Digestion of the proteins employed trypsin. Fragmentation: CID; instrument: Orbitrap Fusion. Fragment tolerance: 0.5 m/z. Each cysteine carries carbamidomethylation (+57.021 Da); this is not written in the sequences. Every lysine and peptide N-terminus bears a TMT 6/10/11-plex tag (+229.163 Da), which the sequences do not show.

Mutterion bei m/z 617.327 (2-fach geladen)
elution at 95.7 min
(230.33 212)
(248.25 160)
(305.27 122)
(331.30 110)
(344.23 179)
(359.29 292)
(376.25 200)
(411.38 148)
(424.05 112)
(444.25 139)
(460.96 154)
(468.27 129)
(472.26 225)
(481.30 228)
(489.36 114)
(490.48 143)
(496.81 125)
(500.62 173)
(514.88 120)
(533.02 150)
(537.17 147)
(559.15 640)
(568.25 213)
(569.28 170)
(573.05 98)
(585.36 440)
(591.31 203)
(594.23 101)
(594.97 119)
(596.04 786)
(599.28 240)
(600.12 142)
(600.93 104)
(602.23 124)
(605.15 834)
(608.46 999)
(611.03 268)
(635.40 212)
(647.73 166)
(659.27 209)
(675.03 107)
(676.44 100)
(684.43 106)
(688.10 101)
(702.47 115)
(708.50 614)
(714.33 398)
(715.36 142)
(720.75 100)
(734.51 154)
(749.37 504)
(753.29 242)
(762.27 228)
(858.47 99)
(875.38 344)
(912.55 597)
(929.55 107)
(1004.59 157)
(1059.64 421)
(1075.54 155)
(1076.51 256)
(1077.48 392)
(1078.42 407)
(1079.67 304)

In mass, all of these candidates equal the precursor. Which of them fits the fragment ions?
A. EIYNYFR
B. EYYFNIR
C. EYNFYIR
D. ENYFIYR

EIYNYFR, labeled A. Matching the b and y ions to the spectrum gives 9 for A, 3 for B, 3 for C and 3 for D.

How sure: very strong, 99%
Fragment matches: y4 = 599.28 | y5 = 762.27 | y6 = 875.38 | b1 = 359.29 | b2 = 472.26 | b3 = 635.40 | b4 = 749.37 | b5 = 912.55 | b6 = 1059.64 | a1 = 331.30 | a2 = 444.25 | precursor-H2O++ = 608.46